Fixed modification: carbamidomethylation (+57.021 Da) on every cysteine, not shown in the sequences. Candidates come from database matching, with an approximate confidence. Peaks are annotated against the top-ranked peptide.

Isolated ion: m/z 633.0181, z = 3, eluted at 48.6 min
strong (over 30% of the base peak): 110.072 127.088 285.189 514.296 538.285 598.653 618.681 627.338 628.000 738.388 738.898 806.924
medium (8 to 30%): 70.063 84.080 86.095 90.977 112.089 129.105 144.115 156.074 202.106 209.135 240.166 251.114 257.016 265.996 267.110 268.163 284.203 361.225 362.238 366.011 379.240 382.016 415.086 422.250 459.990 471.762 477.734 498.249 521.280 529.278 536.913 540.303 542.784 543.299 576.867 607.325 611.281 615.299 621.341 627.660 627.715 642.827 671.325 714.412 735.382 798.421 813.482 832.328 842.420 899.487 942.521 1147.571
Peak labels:
514.296	y4
714.412	y6 +TV
813.482	y7 +V
942.521	y8 +E
471.762	y8^2+
540.303	y9^2+ +H
738.388	y13^2+
806.924	y14^2+ +H
538.285	y14^3+
285.189	b2 +LK[Carbamyl]
422.250	b3 +H
542.784	b9^2+
642.827	b11^2+ +VT
798.421	y14-NH3^2+
268.163	b2-NH3
627.338	p-NH3^3+
70.063	immonium P
86.095	immonium L/I
110.072	immonium H
Call: LK[Carbamyl]HPEAVHEVTVPIER 80% or [Carbamyl]-LKHPEAVHEVTVPIER 10%
Protein match: Glutamate dehydrogenase (gdhA1, I3R6K7)
Measured neutral mass: 1896.032 Da

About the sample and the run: The sample was prepared from Haloferax mediterranei ATCC 33500. Sample details: strain: R-4 (ATCC 33500); material: membrane fraction (detergent micelles); genotype: wild type; treatment: anaerobic with 50 mM nitrate (denitrifying); time: 6 days anaerobic incubation; medium: 20% salt water with 0.5% yeast extract; extract: Triton X-100 solubilised membrane proteins; method: reversed-phase peptide LC, positive ESI QTOF, Auto MS/MS. Proteins were proteolysed with trypsin. The fragments were produced by CID.